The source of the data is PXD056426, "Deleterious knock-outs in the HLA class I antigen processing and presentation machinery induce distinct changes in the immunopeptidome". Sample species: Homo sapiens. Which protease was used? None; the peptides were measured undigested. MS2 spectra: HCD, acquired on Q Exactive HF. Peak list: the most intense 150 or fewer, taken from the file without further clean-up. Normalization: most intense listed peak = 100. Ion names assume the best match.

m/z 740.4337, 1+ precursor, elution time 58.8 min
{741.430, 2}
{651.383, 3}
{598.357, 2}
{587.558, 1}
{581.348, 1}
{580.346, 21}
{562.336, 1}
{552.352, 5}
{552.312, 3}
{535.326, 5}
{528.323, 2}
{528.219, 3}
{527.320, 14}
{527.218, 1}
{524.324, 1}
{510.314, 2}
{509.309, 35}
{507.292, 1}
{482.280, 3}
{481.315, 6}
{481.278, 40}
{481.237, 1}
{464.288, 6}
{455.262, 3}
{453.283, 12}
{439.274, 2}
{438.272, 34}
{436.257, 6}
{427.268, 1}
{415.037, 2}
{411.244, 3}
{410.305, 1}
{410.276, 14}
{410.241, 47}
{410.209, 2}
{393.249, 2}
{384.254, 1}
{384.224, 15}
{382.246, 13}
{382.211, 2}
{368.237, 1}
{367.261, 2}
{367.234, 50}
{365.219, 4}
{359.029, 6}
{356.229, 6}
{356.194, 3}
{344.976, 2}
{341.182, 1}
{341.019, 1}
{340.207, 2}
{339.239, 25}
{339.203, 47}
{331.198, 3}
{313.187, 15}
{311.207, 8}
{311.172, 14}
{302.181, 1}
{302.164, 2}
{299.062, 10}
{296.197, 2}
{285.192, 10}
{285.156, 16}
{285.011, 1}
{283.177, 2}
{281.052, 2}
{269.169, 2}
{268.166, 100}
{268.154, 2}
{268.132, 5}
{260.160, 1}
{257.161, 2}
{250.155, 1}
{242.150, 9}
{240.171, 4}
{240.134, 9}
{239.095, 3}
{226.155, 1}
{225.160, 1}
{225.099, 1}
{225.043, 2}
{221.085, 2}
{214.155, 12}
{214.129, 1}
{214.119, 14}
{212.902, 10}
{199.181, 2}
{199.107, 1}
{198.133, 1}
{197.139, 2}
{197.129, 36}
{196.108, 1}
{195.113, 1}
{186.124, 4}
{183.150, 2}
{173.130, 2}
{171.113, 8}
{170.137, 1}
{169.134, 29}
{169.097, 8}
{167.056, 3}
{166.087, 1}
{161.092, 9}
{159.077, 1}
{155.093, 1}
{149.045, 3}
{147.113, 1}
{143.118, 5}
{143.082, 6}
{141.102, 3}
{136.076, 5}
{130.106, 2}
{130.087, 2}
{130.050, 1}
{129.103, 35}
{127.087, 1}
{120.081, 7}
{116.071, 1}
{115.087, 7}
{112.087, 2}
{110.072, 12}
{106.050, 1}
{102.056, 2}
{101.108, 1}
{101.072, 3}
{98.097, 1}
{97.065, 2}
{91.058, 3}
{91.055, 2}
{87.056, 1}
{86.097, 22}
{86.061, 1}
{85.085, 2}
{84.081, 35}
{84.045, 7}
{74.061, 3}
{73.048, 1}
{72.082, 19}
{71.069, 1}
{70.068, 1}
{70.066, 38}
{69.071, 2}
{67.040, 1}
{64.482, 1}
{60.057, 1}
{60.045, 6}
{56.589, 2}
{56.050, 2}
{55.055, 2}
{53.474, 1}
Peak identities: 161.092 [y2]; 260.160 [y3]; 331.198 [y4]; 527.320 [y6]; 598.357 [y7]; 143.082 [b2]; 214.119 [b3]; 311.172 [b4]; 410.241 [b5]; 481.278 [b6]; 580.346 [b7]; 651.383 [b8]; 242.150 [y3-H2O]; 313.187 [y4-H2O]; 562.336 [b7-H2O]; 115.087 [a2]; 186.124 [a3]; 283.177 [a4]; 382.246 [a5]; 453.283 [a6]; 552.352 [a7]; 240.134 [int(AAP)]; 268.166 [int(APV)]; 339.203 [int(AAPV)]; 367.234 [int(PVAV)]; 438.272 [int(PVAVA)]; 70.066 [imm. P]; 72.082 [imm. V]; 71.069 [imm. P isotope]; 269.169 [int(APV) isotope]; 340.207 [int(AAPV) isotope]; 368.237 [int(PVAV) isotope]; 411.244 [b5 isotope]; 439.274 [int(PVAVA) isotope]; 482.280 [b6 isotope]; 528.323 [y6 isotope]; 581.348 [b7 isotope]
Top hit: AAAPVAVAA
Match confidence: 45%
Close rivals: VPAAAAVAA - 25%; PVAAAAVAA - 20%; AAPVAVAAA - 5%